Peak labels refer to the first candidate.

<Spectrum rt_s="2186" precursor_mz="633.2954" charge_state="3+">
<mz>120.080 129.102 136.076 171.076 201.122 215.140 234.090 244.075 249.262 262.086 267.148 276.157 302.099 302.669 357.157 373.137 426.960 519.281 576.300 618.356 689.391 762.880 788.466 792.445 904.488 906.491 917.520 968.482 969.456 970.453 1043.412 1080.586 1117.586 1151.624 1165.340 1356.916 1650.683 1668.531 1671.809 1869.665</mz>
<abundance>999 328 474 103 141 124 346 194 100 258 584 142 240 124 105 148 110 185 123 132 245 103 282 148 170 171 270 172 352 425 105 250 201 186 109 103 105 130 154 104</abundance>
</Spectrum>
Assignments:
y2 +EK	276.16
y4 +KD	519.28
y5 +V	618.36
y6 +A	689.39
y7 +V	788.47
y9 +YE	1080.59
y10 +A	1151.62
y10++	576.30
b2 +C[Carbamidomethyl]T	262.09
y1-H2O	129.10
b2-H2O	244.08
b3-H2O	357.16
a2	234.09
internal-ADD	302.10
internal-ADDA	373.14
Y immonium	136.08
Candidate: C[Carbamidomethyl]TLADDAAYEVAVKDEK, 90%
Mods: carbamidomethylation on C1
Calculated monoisotopic mass: 1896.8775 Da
Error: -6.9 ppm
Intensity explained: 42%
Bond coverage: 8 of 16
Source protein: Myosin-binding protein C, fast-type (MYBPC2, Q14324)
Protein's organism: Homo sapiens
Observed mass: 1896.864 Da
Residues whose order the peaks leave open: C1-T2, L3-A7, Y9-E10, K14-D15, E16-K17

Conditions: In terms of species, the sample is from Homo sapiens. Proteolysis was carried out with trypsin. Fragmentation mode: HCD.